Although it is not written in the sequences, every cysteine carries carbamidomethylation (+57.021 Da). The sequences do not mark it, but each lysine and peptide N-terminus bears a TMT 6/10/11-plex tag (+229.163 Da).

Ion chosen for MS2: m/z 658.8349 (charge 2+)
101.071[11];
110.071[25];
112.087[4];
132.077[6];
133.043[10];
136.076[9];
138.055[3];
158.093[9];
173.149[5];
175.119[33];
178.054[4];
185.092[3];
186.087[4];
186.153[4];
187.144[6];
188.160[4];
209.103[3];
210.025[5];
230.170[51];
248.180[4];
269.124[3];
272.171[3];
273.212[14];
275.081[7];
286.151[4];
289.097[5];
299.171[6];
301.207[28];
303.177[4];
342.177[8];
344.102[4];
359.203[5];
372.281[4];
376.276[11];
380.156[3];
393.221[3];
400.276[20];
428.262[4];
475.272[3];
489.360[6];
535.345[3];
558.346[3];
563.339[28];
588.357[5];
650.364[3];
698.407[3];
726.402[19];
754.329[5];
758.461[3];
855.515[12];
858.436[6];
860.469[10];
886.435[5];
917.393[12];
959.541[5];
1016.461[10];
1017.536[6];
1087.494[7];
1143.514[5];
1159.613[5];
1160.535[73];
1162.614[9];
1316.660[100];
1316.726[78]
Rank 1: AVYYCQQR (0.99)
Chemical formula: C55[13C]4H90N15[15N]O16S
Cleavages seen: 7 of 7
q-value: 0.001
Measured neutral mass: 1315.655 Da
Specificity: one end was not made by the enzyme
Annotation:
101.071[11] = Imm-Q;
110.071[25] = ?;
112.087[4] = Imm-R-NH3;
132.077[6] = ?;
133.043[10] = Imm-C(cam);
136.076[9] = Imm-Y;
138.055[3] = ?;
158.093[9] = y1-NH3;
173.149[5] = ?;
175.119[33] = y1;
178.054[4] = ?;
185.092[3] = ?;
186.087[4] = ?;
186.153[4] = ?;
187.144[6] = ?;
188.160[4] = ?;
209.103[3] = ?;
210.025[5] = ?;
230.170[51] = cleaved tag;
248.180[4] = ?;
269.124[3] = ?;
272.171[3] = ?;
273.212[14] = a1;
275.081[7] = ?;
286.151[4] = y2-NH3;
289.097[5] = ?;
299.171[6] = ?;
301.207[28] = b1;
303.177[4] = y2;
342.177[8] = ?;
344.102[4] = ?;
359.203[5] = ?;
372.281[4] = a2;
376.276[11] = ?;
380.156[3] = ?;
393.221[3] = ?;
400.276[20] = b2;
428.262[4] = ?;
475.272[3] = ?;
489.360[6] = ?;
535.345[3] = a3;
558.346[3] = ?;
563.339[28] = b3;
588.357[5] = ?;
650.364[3] = ?;
698.407[3] = a4;
726.402[19] = b4;
754.329[5] = y5;
758.461[3] = ?;
855.515[12] = ?;
858.436[6] = a5;
860.469[10] = ?;
886.435[5] = b5;
917.393[12] = y6;
959.541[5] = ?;
1016.461[10] = y7;
1017.536[6] = ?;
1087.494[7] = ?;
1143.514[5] = ?;
1159.613[5] = ?;
1160.535[73] = ?;
1162.614[9] = ?;
1316.660[100] = p;
1316.726[78] = ?

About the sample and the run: This sample is of Homo sapiens origin. Recorded for this sample: material: esophageal biopsy; multiplexed: Barrett's esophagus, paired adjacent normal and non-Barrett's control biopsies. Proteins were subjected to digestion with trypsin. MS/MS acquired on Q Exactive HF-X. Charge deconvolution was applied to those fragments whose charge was readable.